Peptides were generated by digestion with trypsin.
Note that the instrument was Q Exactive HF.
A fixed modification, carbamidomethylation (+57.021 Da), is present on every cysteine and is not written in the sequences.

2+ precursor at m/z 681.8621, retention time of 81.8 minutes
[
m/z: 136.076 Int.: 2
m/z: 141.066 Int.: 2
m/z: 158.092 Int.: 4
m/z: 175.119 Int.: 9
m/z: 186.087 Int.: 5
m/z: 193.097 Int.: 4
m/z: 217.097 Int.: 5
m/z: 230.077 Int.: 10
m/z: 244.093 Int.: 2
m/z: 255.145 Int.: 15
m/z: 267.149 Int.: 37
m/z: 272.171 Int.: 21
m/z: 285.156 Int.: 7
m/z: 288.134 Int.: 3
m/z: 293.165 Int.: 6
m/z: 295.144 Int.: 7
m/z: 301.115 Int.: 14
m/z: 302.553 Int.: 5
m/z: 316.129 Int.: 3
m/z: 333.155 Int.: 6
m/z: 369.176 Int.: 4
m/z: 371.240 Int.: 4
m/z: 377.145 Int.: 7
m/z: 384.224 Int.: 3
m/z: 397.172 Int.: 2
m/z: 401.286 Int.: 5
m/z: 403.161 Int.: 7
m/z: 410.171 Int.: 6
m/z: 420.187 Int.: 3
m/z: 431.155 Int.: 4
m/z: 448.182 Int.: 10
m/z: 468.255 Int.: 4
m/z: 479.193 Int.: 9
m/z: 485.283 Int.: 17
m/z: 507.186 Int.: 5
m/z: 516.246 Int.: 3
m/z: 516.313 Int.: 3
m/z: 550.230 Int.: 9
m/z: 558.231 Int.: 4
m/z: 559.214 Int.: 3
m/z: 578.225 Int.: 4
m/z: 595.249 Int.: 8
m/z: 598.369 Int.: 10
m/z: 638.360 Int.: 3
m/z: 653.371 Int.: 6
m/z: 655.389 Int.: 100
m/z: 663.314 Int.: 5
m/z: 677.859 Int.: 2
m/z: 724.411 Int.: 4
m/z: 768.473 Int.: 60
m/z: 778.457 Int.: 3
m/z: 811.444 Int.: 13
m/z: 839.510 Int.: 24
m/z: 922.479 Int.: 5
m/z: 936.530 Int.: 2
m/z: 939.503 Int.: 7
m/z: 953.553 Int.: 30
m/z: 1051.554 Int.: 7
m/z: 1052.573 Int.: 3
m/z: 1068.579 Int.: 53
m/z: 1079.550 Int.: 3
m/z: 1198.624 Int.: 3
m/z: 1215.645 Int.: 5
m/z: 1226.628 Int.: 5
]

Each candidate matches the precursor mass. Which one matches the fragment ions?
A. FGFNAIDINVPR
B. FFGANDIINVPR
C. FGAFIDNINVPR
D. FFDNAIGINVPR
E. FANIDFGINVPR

FFDNAIGINVPR, option D. Count of matched b and y ions: 6 for A, 8 for B, 6 for C, 14 for D and 8 for E.

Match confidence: very high, 99%
Annotation:
| m/z | ion |
|---|---|
| 175.119 | y1 |
| 272.171 | y2 |
| 371.240 | y3 |
| 485.283 | y4 |
| 598.369 | y5 |
| 655.389 | y6 |
| 768.473 | y7 |
| 839.510 | y8 |
| 953.553 | y9 |
| 1068.579 | y10 |
| 1215.645 | y11 |
| 295.144 | b2 |
| 410.171 | b3 |
| 595.249 | b5 |
| 158.092 | y1-NH3 |
| 255.145 | y2-NH3 |
| 468.255 | y4-NH3 |
| 638.360 | y6-NH3 |
| 936.530 | y9-NH3 |
| 1051.554 | y10-NH3 |
| 1198.624 | y11-NH3 |
| 507.186 | b4-NH3 |
| 578.225 | b5-NH3 |
| 267.149 | a2 |
| 186.087 | int. NA |
| 230.077 | int. DN |
| 285.156 | int. GIN |
| 301.115 | int. DNA |
| 377.145 | int. FDN |
| 384.224 | int. GINV |
| 448.182 | int. FDNA |